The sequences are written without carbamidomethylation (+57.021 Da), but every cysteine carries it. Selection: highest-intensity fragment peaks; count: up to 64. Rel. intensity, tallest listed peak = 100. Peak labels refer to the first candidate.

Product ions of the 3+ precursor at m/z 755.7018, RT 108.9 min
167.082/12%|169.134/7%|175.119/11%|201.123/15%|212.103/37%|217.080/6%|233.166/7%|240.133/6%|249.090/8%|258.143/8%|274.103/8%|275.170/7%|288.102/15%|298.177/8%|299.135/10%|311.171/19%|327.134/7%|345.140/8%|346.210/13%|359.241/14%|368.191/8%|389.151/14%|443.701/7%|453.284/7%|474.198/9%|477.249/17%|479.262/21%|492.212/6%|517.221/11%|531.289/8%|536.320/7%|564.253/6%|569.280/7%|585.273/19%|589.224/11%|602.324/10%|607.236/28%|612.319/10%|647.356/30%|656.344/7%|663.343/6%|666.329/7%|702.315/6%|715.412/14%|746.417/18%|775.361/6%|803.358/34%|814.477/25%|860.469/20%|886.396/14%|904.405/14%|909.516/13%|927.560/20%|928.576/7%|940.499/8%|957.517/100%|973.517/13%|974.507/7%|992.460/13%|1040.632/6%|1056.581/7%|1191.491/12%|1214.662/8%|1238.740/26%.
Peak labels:
y2 +QK	275.17
y3 +A	346.21
y4 +M	477.25
y6 +GL	647.36
y7 +V	746.42
y8 +N	860.47
y9 +P	957.52
y9++	479.26
y10 +V	1056.58
y12 +GT	1214.66
b2 +TN[+0.9840]	217.08
b3 +G	274.10
b4 +A	345.14
b5 +F	492.21
b6 +D	607.24
b8 +PV	803.36
b9 +T	904.41
y2-NH3	258.14
y9-NH3	940.50
b4-H2O	327.13
b5-H2O	474.20
b6-H2O	589.22
b9-H2O	886.40
b12-H2O	1191.49
a8	775.36
internal-VT	201.12
internal-PN	212.10
internal-TM[+15.9949]	249.09
internal-PVT	298.18
internal-VPN	311.17
internal-PNVG	368.19
internal-PNVGLM	612.32
Assignment: TN[+0.9840]GAFDPVTM[+15.9949]GTVPNVGLMAQK
Confidence: very likely, 95%
Modifications: deamidation on N2 and oxidation on M10; Molecular formula: C97H157N25O33S2; Monoisotopic mass: 2264.0817 Da; Explained intensity: 60%; Backbone bonds with an ion: 16 of 21; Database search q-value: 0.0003; Protein's organism: Cupriavidus metallidurans; Order not shown by the fragments: T1-N2, P7-V8, G11-T12, G17-L18, Q21-K22

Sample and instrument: The origin of the sample is Cupriavidus metallidurans CH34. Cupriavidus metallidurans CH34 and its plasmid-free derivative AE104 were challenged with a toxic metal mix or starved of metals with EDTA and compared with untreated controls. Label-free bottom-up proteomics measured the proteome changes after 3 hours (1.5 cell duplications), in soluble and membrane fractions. The sample: medium: Tris-buffered mineral salt medium with sodium gluconate. Protease used: trypsin. Instrument: Orbitrap Exploris 480; fragmentation: HCD.